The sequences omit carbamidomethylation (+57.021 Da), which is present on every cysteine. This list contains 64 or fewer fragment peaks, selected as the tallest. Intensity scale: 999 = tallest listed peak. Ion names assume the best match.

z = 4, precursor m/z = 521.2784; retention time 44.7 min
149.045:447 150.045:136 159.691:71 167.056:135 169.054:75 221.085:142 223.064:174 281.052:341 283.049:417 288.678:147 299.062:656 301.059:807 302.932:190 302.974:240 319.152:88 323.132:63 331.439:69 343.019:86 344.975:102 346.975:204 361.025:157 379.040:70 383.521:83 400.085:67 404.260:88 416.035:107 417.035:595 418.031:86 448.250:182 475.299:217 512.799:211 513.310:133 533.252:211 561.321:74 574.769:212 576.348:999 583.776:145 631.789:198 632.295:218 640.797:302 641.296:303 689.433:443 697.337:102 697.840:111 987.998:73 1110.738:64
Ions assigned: [(404.260, "y3"), (475.299, "y4"), (576.348, "y5"), (288.678, "y5++"), (689.433, "y6"), (319.152, "b5++"), (533.252, "b9++"), (583.776, "b10++"), (640.797, "b11++"), (697.337, "b12++"), (574.769, "b10-H2O++"), (631.789, "b11-H2O++"), (632.295, "b11-NH3++"), (641.296, "b11++ isotope"), (697.840, "b12++ isotope")]
Peptide call: NKQHEVEEATNILTATRK
Chance of being right: 0.90
Modified residues: none
Molecular formula: C87H148N28O31
Calculated monoisotopic mass: 2081.0865 Da
Error: -1.0 ppm
Share of listed intensity explained: 38%
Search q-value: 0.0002
Protein match: Arf-GAP with coiled-coil, ANK repeat and PH domain-containing protein 2 (ACAP2, Q15057)
Organism: Homo sapiens
Order not fixed by the main ion series: N1-E5, V6-A9, T16-K18

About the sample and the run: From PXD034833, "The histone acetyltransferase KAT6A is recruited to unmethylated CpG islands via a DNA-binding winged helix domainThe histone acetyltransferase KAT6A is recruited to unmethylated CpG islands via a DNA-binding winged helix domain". Organism: Homo sapiens. The sample: strain: HEK293; material: cells; extract: FLAG immunoprecipitation. Cleavage enzyme: trypsin. Acquisition: HCD on Q Exactive HF.